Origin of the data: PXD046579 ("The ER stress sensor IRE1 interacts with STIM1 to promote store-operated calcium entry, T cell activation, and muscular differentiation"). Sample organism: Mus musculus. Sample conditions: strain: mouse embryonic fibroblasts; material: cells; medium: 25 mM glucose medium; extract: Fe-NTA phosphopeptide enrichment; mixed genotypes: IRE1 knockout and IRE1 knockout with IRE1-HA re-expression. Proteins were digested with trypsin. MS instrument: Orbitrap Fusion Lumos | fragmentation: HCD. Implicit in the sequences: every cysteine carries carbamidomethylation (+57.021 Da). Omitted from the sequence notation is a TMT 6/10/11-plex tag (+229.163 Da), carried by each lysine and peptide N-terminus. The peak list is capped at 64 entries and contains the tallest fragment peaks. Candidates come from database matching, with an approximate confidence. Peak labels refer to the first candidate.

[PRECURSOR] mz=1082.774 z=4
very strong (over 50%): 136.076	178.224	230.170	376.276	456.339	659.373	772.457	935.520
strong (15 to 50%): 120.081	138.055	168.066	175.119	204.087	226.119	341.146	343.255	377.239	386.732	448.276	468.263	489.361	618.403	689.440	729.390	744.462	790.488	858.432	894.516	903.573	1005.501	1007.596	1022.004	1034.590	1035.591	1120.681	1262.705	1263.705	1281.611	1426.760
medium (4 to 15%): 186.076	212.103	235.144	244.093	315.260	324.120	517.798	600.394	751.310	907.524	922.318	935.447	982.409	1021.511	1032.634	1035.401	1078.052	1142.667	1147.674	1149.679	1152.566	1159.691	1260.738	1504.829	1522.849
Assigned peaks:
mz,ion
175.12,y1
729.39,y7
858.43,y8
1005.50,y9
1152.57,y10
1281.61,y11
343.26,b1
456.34,b2
894.52,b6
1007.60,b7
1120.68,b8
1078.05,b17-H3PO4^2+
315.26,a1
120.08,imm(F)
230.17,whole tag
Peptide matches:
#1 LLPPEDILPS(+79.97)PHCMDDLLLPQDVEEFFEGPSEALR (0.90)
Bonds covered: 11 of 34
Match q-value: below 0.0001
Neutral mass: 4327.067 Da